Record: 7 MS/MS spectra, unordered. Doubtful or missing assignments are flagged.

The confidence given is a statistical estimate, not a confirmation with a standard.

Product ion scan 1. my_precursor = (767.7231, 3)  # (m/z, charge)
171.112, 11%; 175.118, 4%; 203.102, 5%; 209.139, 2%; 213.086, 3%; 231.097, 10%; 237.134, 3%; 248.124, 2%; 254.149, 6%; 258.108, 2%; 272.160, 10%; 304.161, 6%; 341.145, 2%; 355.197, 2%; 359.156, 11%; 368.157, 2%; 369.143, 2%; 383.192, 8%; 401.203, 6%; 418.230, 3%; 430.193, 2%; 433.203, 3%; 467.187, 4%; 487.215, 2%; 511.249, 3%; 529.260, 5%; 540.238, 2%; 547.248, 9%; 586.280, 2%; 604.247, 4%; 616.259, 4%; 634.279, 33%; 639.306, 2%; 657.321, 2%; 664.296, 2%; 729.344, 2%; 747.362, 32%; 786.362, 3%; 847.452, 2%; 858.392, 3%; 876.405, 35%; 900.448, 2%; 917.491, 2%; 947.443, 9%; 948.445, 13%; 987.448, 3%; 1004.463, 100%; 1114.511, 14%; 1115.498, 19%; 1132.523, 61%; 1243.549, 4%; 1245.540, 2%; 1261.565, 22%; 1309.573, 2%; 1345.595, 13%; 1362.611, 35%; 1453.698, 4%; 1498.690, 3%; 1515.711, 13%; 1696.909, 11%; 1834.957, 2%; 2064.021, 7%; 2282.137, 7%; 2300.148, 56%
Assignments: a2 (209.139), b2 (237.134), b4 (467.187), b5 (604.247), y7 (847.452), y16(2+) (917.491), b13 (1453.698), y15 (1696.909), y18 (2064.021), p (2300.148)
Candidate: HVDDHPPKAVEEVTVEKNEK selected as M+1 [outside chance]
Measured neutral mass: 2300.147 Da (M+1 peak)

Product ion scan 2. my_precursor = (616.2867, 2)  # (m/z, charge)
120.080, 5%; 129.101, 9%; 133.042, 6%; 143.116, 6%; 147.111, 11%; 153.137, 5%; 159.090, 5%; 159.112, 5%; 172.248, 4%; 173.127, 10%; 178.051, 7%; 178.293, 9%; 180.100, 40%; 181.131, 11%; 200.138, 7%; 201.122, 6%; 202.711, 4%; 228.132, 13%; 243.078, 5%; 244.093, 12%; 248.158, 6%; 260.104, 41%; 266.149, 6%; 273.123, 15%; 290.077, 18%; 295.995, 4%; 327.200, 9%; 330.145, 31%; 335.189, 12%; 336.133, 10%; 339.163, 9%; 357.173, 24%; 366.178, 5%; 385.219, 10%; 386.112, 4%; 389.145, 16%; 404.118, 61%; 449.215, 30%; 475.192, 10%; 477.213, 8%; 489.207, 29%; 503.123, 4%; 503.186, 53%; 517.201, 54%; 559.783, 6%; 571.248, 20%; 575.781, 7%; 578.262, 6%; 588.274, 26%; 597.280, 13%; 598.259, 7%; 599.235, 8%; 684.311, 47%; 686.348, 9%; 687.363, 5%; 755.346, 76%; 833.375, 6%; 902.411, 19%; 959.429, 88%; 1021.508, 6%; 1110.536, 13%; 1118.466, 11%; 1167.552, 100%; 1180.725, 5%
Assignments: immonium F (120.080), y1-H2O (129.101), y1 (147.111), y2 (248.158), b2 (273.123), b3 (330.145), y3 (335.189), internal MGF (336.133), a4 (449.215), b4 (477.213), y5 (597.280), y6 (684.311), y7 (755.346), y8 (902.411), y9 (959.429)
Candidate: (fo)-LMGFASFDSTK [favoured]
Measured neutral mass: 1230.559 Da

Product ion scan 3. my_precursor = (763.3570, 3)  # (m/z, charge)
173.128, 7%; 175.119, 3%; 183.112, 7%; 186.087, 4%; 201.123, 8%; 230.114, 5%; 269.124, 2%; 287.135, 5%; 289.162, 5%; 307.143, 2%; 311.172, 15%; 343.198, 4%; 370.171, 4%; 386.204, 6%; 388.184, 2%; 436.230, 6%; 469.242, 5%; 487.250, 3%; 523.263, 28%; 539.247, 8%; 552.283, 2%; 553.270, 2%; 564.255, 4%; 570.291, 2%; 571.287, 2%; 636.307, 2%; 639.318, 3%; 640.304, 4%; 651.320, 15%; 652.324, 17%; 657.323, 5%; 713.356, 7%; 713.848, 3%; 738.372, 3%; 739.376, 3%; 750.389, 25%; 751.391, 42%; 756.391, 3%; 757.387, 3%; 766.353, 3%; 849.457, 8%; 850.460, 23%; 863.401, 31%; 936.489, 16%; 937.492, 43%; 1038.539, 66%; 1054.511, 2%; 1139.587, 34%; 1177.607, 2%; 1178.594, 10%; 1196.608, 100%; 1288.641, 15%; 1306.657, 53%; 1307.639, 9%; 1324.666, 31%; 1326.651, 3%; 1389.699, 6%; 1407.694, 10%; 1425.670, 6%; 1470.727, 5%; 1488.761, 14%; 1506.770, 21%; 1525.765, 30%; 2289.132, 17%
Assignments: y1 (175.119), b3 (343.198), y4 (564.255), b15-NH3(2+) (640.304), y6 (766.353), y7 (863.401), b12 (1054.511), b16 (1425.670)
Candidate: DKVPSAGGGIGDGGQEPTTGNW(diox)R [uncertain]
Measured neutral mass: 2287.049 Da

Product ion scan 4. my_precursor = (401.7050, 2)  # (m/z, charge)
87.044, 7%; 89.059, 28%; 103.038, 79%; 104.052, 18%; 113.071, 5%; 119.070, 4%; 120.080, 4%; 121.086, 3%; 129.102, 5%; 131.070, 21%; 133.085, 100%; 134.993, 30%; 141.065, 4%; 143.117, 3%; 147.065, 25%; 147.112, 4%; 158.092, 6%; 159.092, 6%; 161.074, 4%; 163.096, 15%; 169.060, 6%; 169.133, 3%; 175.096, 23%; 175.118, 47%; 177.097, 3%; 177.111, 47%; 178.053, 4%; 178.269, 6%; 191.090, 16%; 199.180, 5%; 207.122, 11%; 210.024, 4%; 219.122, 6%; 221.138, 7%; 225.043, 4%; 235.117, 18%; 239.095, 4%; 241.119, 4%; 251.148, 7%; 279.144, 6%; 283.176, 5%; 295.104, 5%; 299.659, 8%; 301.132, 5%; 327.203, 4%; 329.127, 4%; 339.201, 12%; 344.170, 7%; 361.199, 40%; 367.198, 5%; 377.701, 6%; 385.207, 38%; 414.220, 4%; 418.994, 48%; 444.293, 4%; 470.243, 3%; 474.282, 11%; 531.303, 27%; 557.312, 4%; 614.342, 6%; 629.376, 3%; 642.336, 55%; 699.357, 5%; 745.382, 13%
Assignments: immonium M (104.052), y1-NH3 (158.092), immonium W (159.092), a2 (161.074), y1 (175.118), a4 (301.132), b4 (329.127), y2-NH3 (344.170), y2 (361.199), y3 (474.282), y4 (531.303), y5 (614.342), y6 (745.382)
Candidate: GMT(-h2o)GIWR [probable]
Formula: C36H55N11O8S
Organism: Mus musculus
Measured neutral mass: 801.395 Da

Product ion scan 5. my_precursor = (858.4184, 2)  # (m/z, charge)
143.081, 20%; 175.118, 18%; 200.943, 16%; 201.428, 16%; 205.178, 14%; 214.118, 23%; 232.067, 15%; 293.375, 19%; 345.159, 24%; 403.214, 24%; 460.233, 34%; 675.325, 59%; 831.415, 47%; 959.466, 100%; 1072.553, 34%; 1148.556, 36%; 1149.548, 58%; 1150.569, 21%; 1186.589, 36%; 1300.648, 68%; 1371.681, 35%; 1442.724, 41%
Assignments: b2 (143.081), y1 (175.118), b3 (214.118), b4 (345.159), y3 (403.214), y4 (460.233), y7 (675.325), y8 (831.415), y9 (959.466), y10 (1072.553), y11 (1186.589), y12 (1300.648), y13 (1371.681)
Candidate: AAAMANNLQK(fo)GSAGPMR [probable]
Formula: C69H118N24O23S2
Organism: Mus musculus
Measured neutral mass: 1714.822 Da

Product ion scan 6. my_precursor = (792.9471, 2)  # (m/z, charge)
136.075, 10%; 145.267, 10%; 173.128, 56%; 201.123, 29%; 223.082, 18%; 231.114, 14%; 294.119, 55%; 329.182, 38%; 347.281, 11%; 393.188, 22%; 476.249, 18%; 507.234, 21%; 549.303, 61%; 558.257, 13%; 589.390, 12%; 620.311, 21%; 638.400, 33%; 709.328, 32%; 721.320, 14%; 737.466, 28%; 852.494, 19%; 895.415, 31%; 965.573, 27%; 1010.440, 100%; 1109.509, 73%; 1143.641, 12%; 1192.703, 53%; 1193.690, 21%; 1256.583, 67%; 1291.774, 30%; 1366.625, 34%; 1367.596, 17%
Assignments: b2 (223.082), b3 (294.119), b4 (393.188), b5 (507.234), b6 (620.311), y6 (638.400), y7 (737.466), y8 (852.494), y9 (965.573), y11 (1192.703), y12 (1291.774)
Candidate: (fo)-GHAVNLLDVPVPVAR [probable]
Formula: C71H117N21O20
Organism: Mus musculus
Measured neutral mass: 1583.880 Da

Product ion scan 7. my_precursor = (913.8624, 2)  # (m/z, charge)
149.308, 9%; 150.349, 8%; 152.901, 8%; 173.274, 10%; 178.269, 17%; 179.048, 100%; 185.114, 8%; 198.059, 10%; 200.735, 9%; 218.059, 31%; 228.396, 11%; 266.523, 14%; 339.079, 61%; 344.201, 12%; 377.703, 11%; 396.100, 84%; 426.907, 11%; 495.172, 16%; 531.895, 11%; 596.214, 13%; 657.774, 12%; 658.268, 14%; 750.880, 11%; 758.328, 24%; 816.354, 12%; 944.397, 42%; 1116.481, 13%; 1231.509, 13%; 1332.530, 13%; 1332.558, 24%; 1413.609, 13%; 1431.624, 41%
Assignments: y1 (179.048), internal GC(cam) (218.059), y2 (339.079), y3 (396.100), y4 (495.172), y5 (596.214), b13-H2O(2+) (657.774), b13-NH3(2+) (658.268), b7 (758.328), b9 (944.397), b11 (1116.481), b12 (1231.509), b13 (1332.558), b14-H2O (1413.609), b14 (1431.624)
Candidate: AGNEKEEGETADTVGC(cam)C(cam) [secure]
Formula: C69H111N21O33S2
Organism: Mus musculus
Measured neutral mass: 1825.710 Da
Termini: one end was not made by the enzyme

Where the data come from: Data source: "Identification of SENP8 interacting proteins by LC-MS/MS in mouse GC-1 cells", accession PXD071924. Source organism: Mus musculus. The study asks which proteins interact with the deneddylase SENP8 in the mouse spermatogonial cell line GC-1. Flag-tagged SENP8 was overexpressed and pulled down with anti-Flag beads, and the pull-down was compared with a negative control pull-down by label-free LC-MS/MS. The digestion used trypsin. Spectra from Orbitrap Fusion Lumos. The peak lists were processed by MaxQuant, which moves fragments of known charge to their 1+ m/z.